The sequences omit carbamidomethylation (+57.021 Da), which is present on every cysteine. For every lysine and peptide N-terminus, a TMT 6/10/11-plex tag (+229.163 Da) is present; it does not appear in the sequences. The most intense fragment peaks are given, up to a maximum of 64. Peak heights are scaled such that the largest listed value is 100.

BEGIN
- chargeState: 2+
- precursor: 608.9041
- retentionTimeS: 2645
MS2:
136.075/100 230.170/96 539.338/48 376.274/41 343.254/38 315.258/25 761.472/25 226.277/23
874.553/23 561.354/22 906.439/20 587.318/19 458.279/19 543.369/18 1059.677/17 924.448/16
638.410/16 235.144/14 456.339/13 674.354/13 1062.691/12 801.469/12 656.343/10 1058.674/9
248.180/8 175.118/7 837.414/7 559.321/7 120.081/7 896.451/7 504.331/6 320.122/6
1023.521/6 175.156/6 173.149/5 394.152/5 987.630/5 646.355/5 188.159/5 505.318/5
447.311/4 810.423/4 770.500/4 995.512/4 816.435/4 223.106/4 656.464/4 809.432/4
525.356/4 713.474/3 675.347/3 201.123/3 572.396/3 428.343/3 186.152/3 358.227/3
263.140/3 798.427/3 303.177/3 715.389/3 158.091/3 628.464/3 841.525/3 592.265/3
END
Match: IISIGGAK (98%)
Mods: only the fixed ones
Chemical formula: C50[13C]8H103N11[15N]2O14
Share of listed intensity explained: 39%
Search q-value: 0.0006
Residues the ladder does not order: none
Interpreted peaks: whole tag (230.170), y1 (376.274), b1 (343.254), a1 (315.258), y6 (761.472), y7 (874.553), y4 (561.354), b3 (543.369), b2 (456.339), y3 (504.331), y2 (447.311), b6 (770.500), b3-H2O (525.356), b5 (713.474), a2 (428.343), b7 (841.525)

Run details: Sample source (organism): Homo sapiens. The peptides come from proteins digested with trypsin. Mass spectrometer: Orbitrap Fusion. Fragmentation method: HCD.